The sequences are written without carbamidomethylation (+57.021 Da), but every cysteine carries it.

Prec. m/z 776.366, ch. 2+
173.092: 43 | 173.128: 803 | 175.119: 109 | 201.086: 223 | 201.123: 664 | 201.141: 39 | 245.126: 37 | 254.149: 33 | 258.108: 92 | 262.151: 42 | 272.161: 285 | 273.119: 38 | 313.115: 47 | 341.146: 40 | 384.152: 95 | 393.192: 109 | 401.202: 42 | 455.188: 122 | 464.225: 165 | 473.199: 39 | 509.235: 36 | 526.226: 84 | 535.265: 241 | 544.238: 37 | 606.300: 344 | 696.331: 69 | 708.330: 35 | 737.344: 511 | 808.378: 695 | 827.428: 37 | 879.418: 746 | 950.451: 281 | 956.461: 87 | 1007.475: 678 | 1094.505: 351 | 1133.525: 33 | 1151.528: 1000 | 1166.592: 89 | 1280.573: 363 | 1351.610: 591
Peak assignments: {"y13": 1151.528, "a2": 173.128, "y9": 879.418, "y8": 808.378, "y11": 1007.475, "b2": 201.123, "y15": 1351.610, "y7": 737.344, "y14": 1280.573, "y12": 1094.505, "y6": 606.300, "b3": 272.161, "y10": 950.451, "y5": 535.265, "int AE": 201.086, "y4": 464.225, "y3": 393.192, "y1": 175.119, "int AEG": 258.108, "int AE-CO": 173.092, "y2": 262.151, "b4": 401.202, "int GSGA": 273.119, "y2-NH3": 245.126, "b3-H2O": 254.149, "y13-H2O": 1133.525}
Proposed sequence: TVAEGSGAAAMAAAMSR
Est. probability: 99%
Modifications: none; Formula: C61H106N20O23S2; Share of listed intensity explained: 91%; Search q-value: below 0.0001; Order taken from the database: T1-V2

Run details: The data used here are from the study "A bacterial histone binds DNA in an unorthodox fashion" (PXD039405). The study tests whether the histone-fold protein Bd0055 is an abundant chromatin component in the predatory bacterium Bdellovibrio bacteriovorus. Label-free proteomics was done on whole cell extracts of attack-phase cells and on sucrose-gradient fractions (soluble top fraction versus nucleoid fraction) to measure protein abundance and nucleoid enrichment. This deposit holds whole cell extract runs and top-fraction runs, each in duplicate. Proteins were subjected to digestion with trypsin. Fragmentation method: HCD.